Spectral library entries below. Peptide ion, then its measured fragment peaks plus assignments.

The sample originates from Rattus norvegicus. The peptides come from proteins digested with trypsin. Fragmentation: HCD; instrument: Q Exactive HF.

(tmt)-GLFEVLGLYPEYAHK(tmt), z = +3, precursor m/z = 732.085
110.072	26	H immonium
120.081	37	F immonium
136.076	61	Y immonium
175.119	56	?
227.103	19	?
230.171	63	intact tag
243.134	11	?
248.181	14	?
257.169	12	y2++
285.072	43	?
303.083	44	?
304.300	15	?
333.180	18	?
346.126	12	?
373.256	56	?
374.120	92	?
376.276	100	y1
468.253	19	?
487.202	25	?
487.270	42	y6++
489.358	13	?
507.319	18	?
513.337	35	y2
525.272	14	?
547.278	11	?
548.747	13	?
581.818	13	?
584.375	20	y3
635.375	28	?
675.354	12	?
675.888	11	?
676.395	30	b4
677.386	14	?
683.862	42	?
688.887	11	?
689.387	45	?
712.337	49	?
740.398	13	?
740.906	13	?
747.434	18	y4
762.941	13	?
770.406	13	?
771.482	22	?
772.470	13	?
775.458	39	b5
790.925	15	?
791.426	18	?
798.439	40	?
817.409	16	?
819.481	15	?
846.445	17	?
855.453	18	?
886.472	11	?
888.530	14	b6
911.445	67	?
935.501	18	?
945.568	63	b7
947.553	12	?
973.532	67	y6
1010.515	15	?
1019.007	26	?
1049.532	15	?
1058.652	32	b8
1221.708	17	b9
Reliability: 0.99

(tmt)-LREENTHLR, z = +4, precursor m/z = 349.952
102.056	7	E immonium
110.063	3	?
110.072	100	H immonium
110.081	3	?
111.056	9	?
112.088	8	R-NH3 immonium
115.087	3	?
116.071	3	?
120.081	3	?
156.113	6	?
158.093	9	y1-NH3
175.119	45	y1
213.135	20	y3++
216.948	4	?
216.975	16	?
230.170	11	intact tag
248.182	3	?
250.182	6	b2++
251.152	3	int HL
254.656	4	y4-H2O++
263.660	6	y4++
271.176	8	y2-NH3
288.203	90	y2
293.651	9	?
298.189	7	?
300.707	5	?
304.317	3	?
314.703	5	b3++
329.240	5	?
334.690	3	?
335.190	3	?
341.190	4	?
343.255	6	b1
345.451	6	prec-H2O++++
345.698	8	prec-NH3++++
346.528	5	?
355.202	3	?
355.531	3	?
360.284	5	?
361.204	12	?
365.226	9	?
370.227	3	?
376.277	6	?
379.224	24	b4++
387.739	4	?
414.239	3	?
422.247	15	?
425.264	29	y3
436.246	28	b5++
450.758	4	?
463.772	4	?
464.762	10	?
472.774	32	?
477.764	13	b6-H2O++
482.334	3	b2-NH3
486.279	5	?
486.772	10	b6++
489.244	3	?
526.308	3	y4
541.332	3	?
543.342	3	?
586.298	5	?
611.372	4	b3-NH3
740.421	3	b4-NH3
Reliability: 0.99

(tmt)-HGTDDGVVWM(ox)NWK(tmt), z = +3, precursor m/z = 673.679
101.072	28	?
110.072	25	H immonium
120.081	7	?
133.043	12	?
159.092	46	W immonium
169.134	25	?
175.119	9	?
186.113	38	?
197.128	18	?
200.103	8	?
214.108	46	?
217.235	18	?
217.256	18	?
217.277	7	?
230.171	96	intact tag
231.134	10	?
232.076	7	?
248.181	28	?
253.097	11	?
313.245	13	?
330.270	11	?
342.166	44	?
376.276	100	y1
406.691	32	b6++
407.272	10	?
413.202	25	?
442.228	17	?
447.311	8	?
456.226	20	b7++
487.310	9	?
504.336	39	?
562.358	21	y2
585.903	29	?
603.339	13	?
617.422	52	?
633.330	18	?
640.320	8	b4
653.376	15	?
659.372	8	y3-NH3
676.399	44	y3
716.490	9	?
723.432	19	?
732.383	8	?
745.399	9	?
755.347	10	b5
756.367	8	?
759.437	16	y4-CH4SO
788.425	10	?
793.361	15	?
803.452	29	?
812.374	24	b6
813.540	65	?
823.432	12	y4
838.966	28	?
839.473	34	?
859.437	14	?
864.388	17	?
883.444	21	a7
884.460	10	?
911.444	43	b7
945.515	11	y5-CH4SO
1009.506	11	y5
1010.518	41	b8
1205.549	12	?
Reliability: 0.99

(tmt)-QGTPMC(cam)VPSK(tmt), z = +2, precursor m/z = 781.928
107.967	14	?
110.072	67	?
175.119	30	?
175.157	7	?
217.542	42	?
230.171	65	intact tag
248.182	26	?
304.313	7	?
344.211	6	?
358.232	21	b1
376.277	29	y1
400.276	8	?
403.220	11	?
415.248	15	b2
459.760	9	?
488.311	19	a3
516.300	62	b3
531.315	14	?
560.362	100	y3
562.777	10	?
616.381	10	?
628.278	11	?
637.287	11	?
659.422	13	y4
668.374	32	?
689.366	8	?
701.356	9	?
715.381	15	?
718.407	9	?
740.064	7	?
740.392	7	?
744.391	7	b5
755.723	7	?
760.405	14	?
760.728	23	?
760.917	7	?
761.063	28	?
761.400	44	?
761.731	24	?
762.057	9	?
772.916	13	prec-H2O++
773.430	19	?
776.066	9	?
776.380	17	?
776.716	16	?
777.054	7	?
830.410	16	?
848.433	11	?
904.432	21	b6
905.411	8	?
910.511	10	?
943.497	9	?
975.487	12	?
1003.496	25	b7
1047.555	40	y7
1049.505	14	?
1064.520	7	?
1080.556	7	?
1094.035	7	?
1094.510	14	?
1205.603	15	y9
1404.698	11	?
1405.718	25	?
1408.708	21	?
Reliability: 0.99